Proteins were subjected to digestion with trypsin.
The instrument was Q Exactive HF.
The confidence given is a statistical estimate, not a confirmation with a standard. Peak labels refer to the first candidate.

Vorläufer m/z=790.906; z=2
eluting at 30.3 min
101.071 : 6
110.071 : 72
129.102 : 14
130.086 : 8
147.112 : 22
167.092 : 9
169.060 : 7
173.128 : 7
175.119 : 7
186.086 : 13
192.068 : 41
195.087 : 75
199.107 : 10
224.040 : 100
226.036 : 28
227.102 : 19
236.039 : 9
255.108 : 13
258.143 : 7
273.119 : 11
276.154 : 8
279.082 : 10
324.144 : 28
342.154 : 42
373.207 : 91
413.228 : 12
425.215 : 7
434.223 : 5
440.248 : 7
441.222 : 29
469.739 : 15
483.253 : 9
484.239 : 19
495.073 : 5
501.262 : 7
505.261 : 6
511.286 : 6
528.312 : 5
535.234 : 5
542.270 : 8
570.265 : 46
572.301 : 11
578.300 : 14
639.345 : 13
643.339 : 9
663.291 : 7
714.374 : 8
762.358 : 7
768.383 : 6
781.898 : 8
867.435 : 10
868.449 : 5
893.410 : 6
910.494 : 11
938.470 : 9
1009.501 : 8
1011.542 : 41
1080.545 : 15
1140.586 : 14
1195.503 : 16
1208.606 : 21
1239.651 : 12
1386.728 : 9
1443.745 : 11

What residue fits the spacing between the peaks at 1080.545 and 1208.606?
With a residue mass of 128.059, glutamine (Q) matches the gap of 128.061.

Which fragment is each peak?
101.071 (immonium Q), 110.071 (immonium H), 129.102 (y1-H2O), 130.086 (y1-NH3), 147.112 (y1), 167.092 (a2), 195.087 (b2), 199.107 (internal EP-CO), 227.102 (internal EP), 258.143 (y2-H2O), 276.154 (y2), 324.144 (b3-H2O), 342.154 (b3), 373.207 (y3), 413.228 (a4), 425.215 (b8-H2O 2+), 434.223 (b8 2+), 440.248 (internal PSLAA), 441.222 (b4), 469.739 (b9 2+), 483.253 (y4-H2O), 484.239 (y4-NH3), 501.262 (y4), 505.261 (b10 2+), 511.286 (internal PSLAAA), 542.270 (a5), 570.265 (b5), 572.301 (y5), 643.339 (y6), 714.374 (y7), 781.898 (prec-H2O 2+), 867.435 (b8), 938.470 (b9), 1009.501 (b10), 1011.542 (y10), 1080.545 (b11), 1140.586 (y11), 1208.606 (b12), 1239.651 (y12), 1386.728 (y13), 1443.745 (y14)

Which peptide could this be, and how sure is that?
HGFVEPSLAAAQPEK (99%)

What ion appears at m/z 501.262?
The peak at m/z 501.262 comes from y4, that is, the last 4 residues (QPEK), charge 1+.

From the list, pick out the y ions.
y1, y2, y3, y4, y5, y6, y7, y10, y11, y12, y13 and y14.